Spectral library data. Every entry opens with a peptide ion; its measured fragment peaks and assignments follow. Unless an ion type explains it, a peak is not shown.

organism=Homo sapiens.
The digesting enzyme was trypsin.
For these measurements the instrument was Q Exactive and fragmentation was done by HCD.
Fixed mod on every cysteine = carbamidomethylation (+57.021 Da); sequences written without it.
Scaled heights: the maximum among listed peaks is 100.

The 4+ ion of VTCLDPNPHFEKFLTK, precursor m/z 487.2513
1146.63=44.8[y9+] 1049.57=8.5[y8+] 912.52=49.3[y7+] 793.42=9.4[y13++]
765.45=12.9[y6+] 736.88=25.3[y12++] 679.37=100.0[y11++] 670.85=16.8[y11-NH3++]
630.84=18.4[y10++] 622.33=12.8[y10-NH3++] 573.82=90.7[y9++] 564.81=11.4[y9-H2O++]
525.29=45.2[y8++] 508.31=13.9[y4+] 453.25=24.3[y11+++] 389.15=33.8[internal CLD]
361.24=13.2[y3+] 361.15=8.6[b3+] 343.14=19.6[b3-H2O+] 274.12=18.2[internal CL]
262.09=35.4[internal TC] 248.16=36.2[y2+] 246.13=80.0[internal CL-CO] 235.12=29.2[internal PH]
234.09=13.3[internal TC-CO] 230.15=10.2[y2-H2O+] 229.12=14.6[internal LD] 215.14=8.3[internal LT]
213.09=8.3[internal DP] 212.10=49.3[internal PN] 201.12=49.7[b2+] 184.11=10.2[internal PN-CO]
183.11=16.1[b2-H2O+] 173.13=82.8[a2+] 147.11=33.8[y1+] 133.04=45.1[imm C(cam)]
130.09=22.8[y1-NH3+] 129.10=52.3[y1-H2O+] 120.08=28.3[imm F] 110.07=39.4[imm H]
Probability: 0.99